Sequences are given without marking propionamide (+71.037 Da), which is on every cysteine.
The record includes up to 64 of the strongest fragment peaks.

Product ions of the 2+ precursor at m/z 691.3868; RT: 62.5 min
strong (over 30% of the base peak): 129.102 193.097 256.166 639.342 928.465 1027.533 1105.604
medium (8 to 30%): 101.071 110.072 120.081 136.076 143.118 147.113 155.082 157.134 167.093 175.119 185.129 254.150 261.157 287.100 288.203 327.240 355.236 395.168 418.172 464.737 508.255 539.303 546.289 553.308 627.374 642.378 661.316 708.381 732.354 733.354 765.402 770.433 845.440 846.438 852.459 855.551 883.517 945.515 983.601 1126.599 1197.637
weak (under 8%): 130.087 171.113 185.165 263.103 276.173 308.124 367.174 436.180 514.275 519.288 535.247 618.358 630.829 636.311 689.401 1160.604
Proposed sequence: ALAVVYGPHEIRG
Confidence: secure, 99%
Runners-up: none in contention
Mods: none; Precursor mass error: +5.5 ppm; Matched intensity: 28%; Taxon: Homo sapiens; Peptide ends: one end was not made by the enzyme; Residues whose order the peaks leave open: A1-L2, P8-G13
Fragment assignments:
* 928.465 = y8+
* 256.166 = b3+
* 1027.533 = y9+
* 765.402 = y7+
* 110.072 = imm. H
* 185.129 = b2+
* 136.076 = imm. Y
* 355.236 = b4+
* 157.134 = a2+
* 708.381 = y6+
* 1197.637 = y11+
* 1126.599 = y10+
* 327.240 = a4+
* 464.737 = y8++
* 514.275 = y9++

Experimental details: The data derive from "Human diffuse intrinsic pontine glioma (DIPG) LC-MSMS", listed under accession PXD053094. Sample species: Homo sapiens. Whole-cell lysates of DIPG cells immunoprecipitated with anti-Flag affinity gel, eluates run on SDS-PAGE, Coomassie-stained bands excised, in-gel digested and analysed by LC-MS/MS on a Q Exactive HF; database search against human UniProt at 1% FDR. The sample: material: anti-Flag immunoprecipitate from whole-cell lysate; extract: Flag affinity pull-down, SDS-PAGE gel bands. Proteins were proteolysed with trypsin. Spectra were recorded on Q Exactive HF using HCD fragmentation.